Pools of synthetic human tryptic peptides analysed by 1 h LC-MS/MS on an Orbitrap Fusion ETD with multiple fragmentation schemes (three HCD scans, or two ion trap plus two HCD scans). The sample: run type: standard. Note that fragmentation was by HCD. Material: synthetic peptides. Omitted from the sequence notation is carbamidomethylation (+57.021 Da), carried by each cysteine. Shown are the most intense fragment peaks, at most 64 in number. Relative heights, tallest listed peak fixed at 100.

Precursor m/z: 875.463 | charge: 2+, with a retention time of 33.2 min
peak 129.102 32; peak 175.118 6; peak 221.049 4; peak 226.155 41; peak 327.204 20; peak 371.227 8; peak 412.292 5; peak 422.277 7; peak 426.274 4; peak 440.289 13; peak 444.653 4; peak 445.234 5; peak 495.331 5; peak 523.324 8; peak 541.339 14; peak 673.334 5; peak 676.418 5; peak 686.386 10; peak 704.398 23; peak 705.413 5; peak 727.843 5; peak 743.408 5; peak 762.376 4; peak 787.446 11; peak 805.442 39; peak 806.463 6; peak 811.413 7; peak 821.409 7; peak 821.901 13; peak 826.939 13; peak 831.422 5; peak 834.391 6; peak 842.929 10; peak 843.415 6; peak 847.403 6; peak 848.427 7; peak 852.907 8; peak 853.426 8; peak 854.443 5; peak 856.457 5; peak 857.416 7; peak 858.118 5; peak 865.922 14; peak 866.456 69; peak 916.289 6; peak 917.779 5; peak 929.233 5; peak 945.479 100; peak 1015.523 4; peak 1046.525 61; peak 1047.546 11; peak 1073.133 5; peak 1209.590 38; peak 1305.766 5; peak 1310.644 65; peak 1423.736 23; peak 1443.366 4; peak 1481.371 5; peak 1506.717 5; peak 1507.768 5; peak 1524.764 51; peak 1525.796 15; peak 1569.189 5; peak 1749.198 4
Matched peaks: y1 +R at 175.118, y7 at 848.427, y8 +P at 945.479, y9 +T at 1046.525, y10 +Y at 1209.590, y11 +T at 1310.644, y12 +I at 1423.736, y13 +T at 1524.764, y14++ +K at 826.939, b2 +PK at 226.155, b3 +T at 327.204, b4 +I at 440.289, b5 +T at 541.339, b6 +Y at 704.398, b7 +T at 805.442, y5-NH3 at 673.334, y13-NH3 at 1507.768, b4-H2O at 422.277, b5-H2O at 523.324, b6-H2O at 686.386, b7-H2O at 787.446, a4 at 412.292, prec-H2O++ at 866.456
Putative IDs:
  PKTITYTPGTCELLR (0.99)
PTMs: only the fixed ones
Chemical formula: C77H128N20O24S
Calculated mass: 1748.9131 Da
Neutral mass: 1748.911 Da
Residues the ladder does not order: G9-L14